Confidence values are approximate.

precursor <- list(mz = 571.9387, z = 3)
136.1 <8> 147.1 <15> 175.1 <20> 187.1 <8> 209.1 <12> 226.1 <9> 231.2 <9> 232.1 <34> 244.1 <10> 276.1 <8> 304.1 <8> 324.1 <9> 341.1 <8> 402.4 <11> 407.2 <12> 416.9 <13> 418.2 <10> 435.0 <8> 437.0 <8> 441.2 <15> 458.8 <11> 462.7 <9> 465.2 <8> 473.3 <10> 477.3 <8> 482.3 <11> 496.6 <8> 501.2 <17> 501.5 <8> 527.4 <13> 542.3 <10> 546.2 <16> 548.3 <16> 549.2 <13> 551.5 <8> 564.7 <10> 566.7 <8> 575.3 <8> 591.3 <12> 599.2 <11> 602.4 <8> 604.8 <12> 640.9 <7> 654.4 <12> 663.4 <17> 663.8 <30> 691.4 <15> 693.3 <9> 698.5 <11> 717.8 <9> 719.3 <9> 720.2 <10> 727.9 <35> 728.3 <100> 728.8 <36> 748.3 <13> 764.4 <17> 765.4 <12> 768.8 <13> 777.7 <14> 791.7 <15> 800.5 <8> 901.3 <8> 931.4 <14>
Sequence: C(+57.02)VEQNYRPSYIER
Estimated probability: 0.99
Other contenders: none
PTMs: carbamidomethylation on C1 | Chemical formula: C73H112N22O24S | Theoretical neutral mass: 1712.7941 Da | Precursor mass error: +0.1 ppm | Share of listed intensity explained: 27% | Bonds covered: 8 of 12 | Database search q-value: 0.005 | Protein match: NACHT C-terminal Helical domain-containing protein (Tery_3672, Q10YE1) | Position in protein: 494-506 | Neutral mass: 1712.794 Da | Residues whose order the peaks leave open: Y6-R7, P8-I11
Peak labels:
- 136.1: imm(Y)
- 175.1: y1
- 232.1: a2
- 304.1: y2
- 542.3: y8++
- 599.2: y9++
- 663.4: y10++
- 728.3: y11++
- 764.4: y6
- 777.7: y12++

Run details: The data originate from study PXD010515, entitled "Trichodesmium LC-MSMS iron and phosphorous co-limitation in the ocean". The sample comes from Trichodesmium erythraeum IMS101. Recorded for this sample: strain: IMS101. Digested with trypsin. Analysis was carried out on Orbitrap Fusion. Fragment masses are of low resolution, good to about 0.5 m/z.